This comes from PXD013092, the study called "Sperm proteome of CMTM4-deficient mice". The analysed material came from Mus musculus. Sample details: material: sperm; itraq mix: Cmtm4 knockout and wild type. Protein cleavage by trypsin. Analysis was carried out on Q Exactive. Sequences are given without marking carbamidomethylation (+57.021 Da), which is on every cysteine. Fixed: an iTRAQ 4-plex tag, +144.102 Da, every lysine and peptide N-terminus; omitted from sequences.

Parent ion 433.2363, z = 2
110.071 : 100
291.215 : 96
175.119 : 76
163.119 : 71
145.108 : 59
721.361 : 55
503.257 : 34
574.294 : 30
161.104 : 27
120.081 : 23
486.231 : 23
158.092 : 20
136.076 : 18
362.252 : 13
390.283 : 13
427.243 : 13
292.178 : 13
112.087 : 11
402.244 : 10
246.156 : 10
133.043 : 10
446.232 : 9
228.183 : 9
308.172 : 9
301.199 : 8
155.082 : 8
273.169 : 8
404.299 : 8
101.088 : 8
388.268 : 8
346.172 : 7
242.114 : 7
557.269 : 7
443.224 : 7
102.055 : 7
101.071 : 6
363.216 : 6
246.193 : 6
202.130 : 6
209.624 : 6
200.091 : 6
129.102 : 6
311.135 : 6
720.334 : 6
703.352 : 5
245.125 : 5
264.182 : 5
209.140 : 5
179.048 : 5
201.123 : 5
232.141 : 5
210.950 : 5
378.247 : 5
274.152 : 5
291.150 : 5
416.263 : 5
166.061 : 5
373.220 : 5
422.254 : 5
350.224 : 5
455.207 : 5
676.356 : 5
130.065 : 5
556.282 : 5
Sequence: FAPGSSR - more likely than not, 80%; other - less likely, 20%
Observed mass: 864.458 Da
Assignments:
  175.119 y1
  145.108 tag ion
  503.257 y5
  574.294 y6
  120.081 immonium F
  486.231 y5-NH3
  158.092 y1-NH3
  292.178 b1
  112.087 immonium R-NH3
  242.114 int PGS
  557.269 y6-NH3
  363.216 b2
  245.125 y2-NH3
  264.182 a1
  556.282 y6-H2O